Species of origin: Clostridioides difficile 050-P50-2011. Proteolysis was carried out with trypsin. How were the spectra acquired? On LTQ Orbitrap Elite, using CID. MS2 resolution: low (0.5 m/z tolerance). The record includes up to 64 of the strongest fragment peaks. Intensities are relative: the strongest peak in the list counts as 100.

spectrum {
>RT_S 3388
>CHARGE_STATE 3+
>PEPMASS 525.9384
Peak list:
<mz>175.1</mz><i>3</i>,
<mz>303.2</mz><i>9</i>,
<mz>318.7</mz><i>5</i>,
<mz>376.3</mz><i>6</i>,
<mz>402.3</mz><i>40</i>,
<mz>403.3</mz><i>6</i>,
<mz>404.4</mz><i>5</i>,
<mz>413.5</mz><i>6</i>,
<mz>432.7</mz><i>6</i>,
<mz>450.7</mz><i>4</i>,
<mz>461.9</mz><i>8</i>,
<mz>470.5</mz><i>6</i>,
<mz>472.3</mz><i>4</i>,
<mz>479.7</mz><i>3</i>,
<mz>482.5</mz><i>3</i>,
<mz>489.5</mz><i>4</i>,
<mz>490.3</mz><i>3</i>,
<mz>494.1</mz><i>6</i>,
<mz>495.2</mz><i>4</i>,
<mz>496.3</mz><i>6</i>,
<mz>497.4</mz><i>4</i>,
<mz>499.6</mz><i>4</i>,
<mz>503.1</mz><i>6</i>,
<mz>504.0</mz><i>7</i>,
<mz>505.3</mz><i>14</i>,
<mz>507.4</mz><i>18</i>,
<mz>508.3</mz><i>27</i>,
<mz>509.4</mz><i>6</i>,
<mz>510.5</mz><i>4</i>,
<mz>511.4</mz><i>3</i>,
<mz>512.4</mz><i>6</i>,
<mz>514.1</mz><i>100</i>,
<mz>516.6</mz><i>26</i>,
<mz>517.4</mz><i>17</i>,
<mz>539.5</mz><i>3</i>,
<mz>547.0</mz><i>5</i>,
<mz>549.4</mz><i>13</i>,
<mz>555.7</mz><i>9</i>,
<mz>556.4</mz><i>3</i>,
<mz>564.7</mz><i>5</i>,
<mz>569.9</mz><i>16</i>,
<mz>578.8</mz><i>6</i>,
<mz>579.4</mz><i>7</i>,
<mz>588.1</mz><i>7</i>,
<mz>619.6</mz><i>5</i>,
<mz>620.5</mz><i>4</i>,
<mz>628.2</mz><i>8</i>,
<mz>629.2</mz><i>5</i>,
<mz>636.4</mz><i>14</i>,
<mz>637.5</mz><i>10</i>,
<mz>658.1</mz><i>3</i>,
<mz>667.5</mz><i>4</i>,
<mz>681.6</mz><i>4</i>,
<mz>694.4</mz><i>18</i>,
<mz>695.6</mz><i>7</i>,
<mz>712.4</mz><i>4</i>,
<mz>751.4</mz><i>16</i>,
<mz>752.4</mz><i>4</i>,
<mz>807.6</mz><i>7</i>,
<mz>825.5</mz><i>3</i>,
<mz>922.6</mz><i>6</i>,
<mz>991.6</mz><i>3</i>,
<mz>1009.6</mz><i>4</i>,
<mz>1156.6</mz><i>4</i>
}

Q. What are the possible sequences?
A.
1) ELKPDELDSFVQR | 0.99

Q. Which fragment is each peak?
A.
175.1	y1
303.2	y2
318.7	y5 2+
376.3	y6 2+
402.3	y3
403.3	y3 iso1
413.5	b7 2+
432.7	y7 2+
461.9	b8-H2O 2+
505.3	b9-H2O 2+
514.1	b9 2+
549.4	y4
636.4	y5
667.5	y11 2+
694.4	b6-H2O
695.6	b6-H2O iso1
712.4	b6
751.4	y6
752.4	y6 iso1
825.5	b7
1009.6	b9-H2O
1156.6	b10-H2O

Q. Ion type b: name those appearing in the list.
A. b6, b7 and b9.

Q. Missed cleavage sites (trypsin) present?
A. No.

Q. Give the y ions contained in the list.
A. y1, y2, y3, y4, y5, y6, y7 and y11.

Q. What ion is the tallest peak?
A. The ion observed at m/z 514.1 is b9 2+. It represents the first 9 residues (ELKPDELDS), charge 2+.